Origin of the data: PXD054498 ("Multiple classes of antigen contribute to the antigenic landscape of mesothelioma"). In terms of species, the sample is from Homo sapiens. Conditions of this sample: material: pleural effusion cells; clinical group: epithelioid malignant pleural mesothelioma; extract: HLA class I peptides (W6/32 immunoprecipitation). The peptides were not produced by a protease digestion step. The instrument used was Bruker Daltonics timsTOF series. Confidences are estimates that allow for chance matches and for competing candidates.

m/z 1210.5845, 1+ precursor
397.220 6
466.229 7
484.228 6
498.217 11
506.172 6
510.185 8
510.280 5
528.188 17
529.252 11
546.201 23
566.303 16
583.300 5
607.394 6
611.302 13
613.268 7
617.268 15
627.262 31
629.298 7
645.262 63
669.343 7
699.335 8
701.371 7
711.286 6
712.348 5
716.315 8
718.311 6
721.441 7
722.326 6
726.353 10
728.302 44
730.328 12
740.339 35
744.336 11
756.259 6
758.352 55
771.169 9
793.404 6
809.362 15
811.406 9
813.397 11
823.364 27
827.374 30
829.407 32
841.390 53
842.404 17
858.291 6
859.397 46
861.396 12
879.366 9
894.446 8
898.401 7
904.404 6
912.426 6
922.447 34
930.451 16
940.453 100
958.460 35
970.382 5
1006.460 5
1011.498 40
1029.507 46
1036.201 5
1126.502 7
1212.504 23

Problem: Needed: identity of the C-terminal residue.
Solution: Tyrosine, i.e. Y.

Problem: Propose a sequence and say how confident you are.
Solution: ETAEDVLTVAY
Confidence: almost certain

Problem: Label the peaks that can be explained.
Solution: b5-H2O at 528.188 | b5 at 546.201 | y5 at 566.303 | a6 at 617.268 | b6-H2O at 627.262 | b6 at 645.262 | b7-H2O at 740.339 | b7 at 758.352 | b8-H2O at 841.390 | b8-H2O M+1 at 842.404 | b8 at 859.397 | b9-H2O at 940.453 | b9 at 958.460 | b10-H2O at 1011.498 | b10 at 1029.507

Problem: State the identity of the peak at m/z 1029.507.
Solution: The peak at m/z 1029.507 is the ion b10, which here means the first 10 residues (ETAEDVLTVA), charge 1+.

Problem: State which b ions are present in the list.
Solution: b5, b6, b7, b8, b9 and b10.